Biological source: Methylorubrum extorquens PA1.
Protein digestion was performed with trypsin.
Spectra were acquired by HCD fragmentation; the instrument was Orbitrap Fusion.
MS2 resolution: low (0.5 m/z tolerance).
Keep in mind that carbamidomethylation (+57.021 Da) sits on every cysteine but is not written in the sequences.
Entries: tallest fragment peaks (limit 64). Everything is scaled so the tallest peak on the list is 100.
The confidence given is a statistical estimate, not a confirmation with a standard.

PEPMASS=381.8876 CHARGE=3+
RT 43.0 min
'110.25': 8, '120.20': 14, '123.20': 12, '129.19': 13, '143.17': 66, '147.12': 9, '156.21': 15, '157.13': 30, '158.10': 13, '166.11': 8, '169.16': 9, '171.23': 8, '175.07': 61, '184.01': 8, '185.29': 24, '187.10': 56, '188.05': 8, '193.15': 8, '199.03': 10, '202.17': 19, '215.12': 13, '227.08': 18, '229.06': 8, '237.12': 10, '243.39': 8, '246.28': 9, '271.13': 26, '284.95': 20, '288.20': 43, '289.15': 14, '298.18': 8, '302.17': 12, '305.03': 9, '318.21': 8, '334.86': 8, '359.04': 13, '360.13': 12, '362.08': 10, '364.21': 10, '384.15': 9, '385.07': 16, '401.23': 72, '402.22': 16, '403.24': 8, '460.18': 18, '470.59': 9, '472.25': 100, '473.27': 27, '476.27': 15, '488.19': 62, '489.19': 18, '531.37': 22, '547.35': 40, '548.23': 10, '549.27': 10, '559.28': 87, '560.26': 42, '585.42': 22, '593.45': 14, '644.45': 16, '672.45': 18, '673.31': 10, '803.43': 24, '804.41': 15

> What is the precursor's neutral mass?
The calculation (m/z − 1.00728) × 3 returns 1142.641 Da.

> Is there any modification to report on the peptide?
Nope.

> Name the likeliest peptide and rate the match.
SRDEALALLR 99%

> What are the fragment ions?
{"157.13": "y1-H2O", "175.07": "y1", "227.08": "b2-NH3", "271.13": "y2-NH3 or b5-H2O²⁺", "288.20": "y2", "401.23": "y3", "402.22": "y3 M+1", "460.18": "a4", "472.25": "y4", "473.27": "y4 M+1", "476.27": "b9-H2O²⁺", "488.19": "b4", "489.19": "b4 M+1", "559.28": "b5", "560.26": "b5 M+1", "585.42": "y5"}

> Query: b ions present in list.
b4 and b5.

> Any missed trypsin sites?
1, namely after R2.

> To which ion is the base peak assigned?
That peak, m/z 472.25, is y4: the last 4 residues (ALLR), charge 1+.